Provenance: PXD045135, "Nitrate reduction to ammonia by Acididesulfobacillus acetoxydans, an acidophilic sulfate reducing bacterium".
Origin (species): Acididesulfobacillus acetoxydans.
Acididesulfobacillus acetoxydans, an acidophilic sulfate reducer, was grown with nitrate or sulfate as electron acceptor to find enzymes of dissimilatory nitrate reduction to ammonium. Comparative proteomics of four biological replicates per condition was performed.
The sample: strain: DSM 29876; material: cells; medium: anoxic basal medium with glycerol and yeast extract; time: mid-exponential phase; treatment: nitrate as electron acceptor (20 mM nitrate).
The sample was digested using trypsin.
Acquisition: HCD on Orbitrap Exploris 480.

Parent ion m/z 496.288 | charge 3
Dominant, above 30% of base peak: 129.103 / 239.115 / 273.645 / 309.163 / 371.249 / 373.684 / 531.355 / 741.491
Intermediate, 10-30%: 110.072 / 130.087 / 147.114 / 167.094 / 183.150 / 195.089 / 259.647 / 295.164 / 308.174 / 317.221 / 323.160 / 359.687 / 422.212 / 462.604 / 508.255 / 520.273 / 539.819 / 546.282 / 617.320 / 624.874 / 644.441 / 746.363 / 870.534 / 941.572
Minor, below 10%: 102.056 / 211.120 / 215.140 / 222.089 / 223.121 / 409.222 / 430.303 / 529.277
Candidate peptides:
#1 THGIHAEPITLGLK [0.99]
Mods: none
Formula: C67H111N19O19
Cleavages seen: 11 of 13
From protein: Adenylosuccinate lyase (DEACI_1631, A0A8S0W2T4)
Residues: 140-153
Taxon: Acididesulfobacillus acetoxydans
Observed mass: 1485.842 Da
Interpreted peaks: imm(E) = 102.056; imm(H) = 110.072; y1-H2O = 129.103; y1-NH3 = 130.087; y1 = 147.114; internal HG-CO = 167.094; internal HG = 195.089; a2 = 211.120; internal IT = 215.140; b2 = 239.115; b5 2+ = 273.645; internal HGI = 308.174; b6 2+ = 309.163; y3 = 317.221; y7 2+ = 371.249; b7 2+ = 373.684; b4 = 409.222; b8 2+ = 422.212; y4 = 430.303; y13 3+ = 462.604; b10-H2O 2+ = 520.273; b10 2+ = 529.277; y5 = 531.355; y10 2+ = 539.819; b5 = 546.282; b6 = 617.320; y12 2+ = 624.874; y6 = 644.441; y7 = 741.491; b7 = 746.363; y8 = 870.534; y9 = 941.572